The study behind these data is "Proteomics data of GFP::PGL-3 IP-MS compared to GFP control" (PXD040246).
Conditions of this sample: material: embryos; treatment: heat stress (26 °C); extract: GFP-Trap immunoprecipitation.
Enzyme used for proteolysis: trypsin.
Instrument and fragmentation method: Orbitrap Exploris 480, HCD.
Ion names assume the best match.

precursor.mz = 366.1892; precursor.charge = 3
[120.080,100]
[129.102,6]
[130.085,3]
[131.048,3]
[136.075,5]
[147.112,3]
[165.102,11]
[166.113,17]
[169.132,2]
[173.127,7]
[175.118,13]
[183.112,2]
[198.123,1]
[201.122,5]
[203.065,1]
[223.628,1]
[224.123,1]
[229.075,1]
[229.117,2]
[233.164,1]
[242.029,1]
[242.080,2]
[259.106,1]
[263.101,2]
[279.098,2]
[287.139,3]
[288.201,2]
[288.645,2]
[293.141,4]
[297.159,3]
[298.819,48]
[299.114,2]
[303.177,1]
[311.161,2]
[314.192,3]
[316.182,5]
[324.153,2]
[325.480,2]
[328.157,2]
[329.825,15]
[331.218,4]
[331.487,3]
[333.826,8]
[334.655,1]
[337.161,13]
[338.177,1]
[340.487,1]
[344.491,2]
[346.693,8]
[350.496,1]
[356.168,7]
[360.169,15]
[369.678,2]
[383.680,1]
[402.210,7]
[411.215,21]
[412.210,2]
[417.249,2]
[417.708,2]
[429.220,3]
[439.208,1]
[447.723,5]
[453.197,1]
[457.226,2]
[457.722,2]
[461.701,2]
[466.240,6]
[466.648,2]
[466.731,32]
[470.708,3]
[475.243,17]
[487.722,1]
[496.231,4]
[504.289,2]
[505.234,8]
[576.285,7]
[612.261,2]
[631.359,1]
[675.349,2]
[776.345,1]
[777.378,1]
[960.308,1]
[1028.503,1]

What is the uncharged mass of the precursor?
Applying (m/z − 1.00728) × 3 yields 1095.546 Da.

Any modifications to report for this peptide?
No.

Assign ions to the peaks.
y1 +R at 175.118, y2 +R at 331.218, y2^2 at 166.113, y3^2 +D at 223.628, y4^2 +F at 297.159, y5^2 +V at 346.693, y6^2 +E at 411.215, y7^2 +Q at 475.243, y2-NH3 at 314.192, y3-NH3 at 429.220, y4-NH3 at 576.285, y4-NH3^2 at 288.645, y5-NH3 at 675.349, y5-NH3^2 at 338.177, y6-H2O^2 at 402.210, y7-H2O^2 at 466.240, y7-NH3^2 at 466.731, b2-NH3 at 259.106, EV-CO internal at 201.122, EV internal at 229.117, FD internal at 263.101, imm F at 120.080

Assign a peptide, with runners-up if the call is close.
1) FQEVFDRR | 99%

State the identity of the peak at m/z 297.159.
Assignment for m/z 297.159: y4^2, i.e. the last 4 residues (FDRR), charge 2+.

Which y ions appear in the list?
y1, y2, y3, y4, y5, y6 and y7.

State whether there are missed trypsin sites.
Yes, 1: after R7.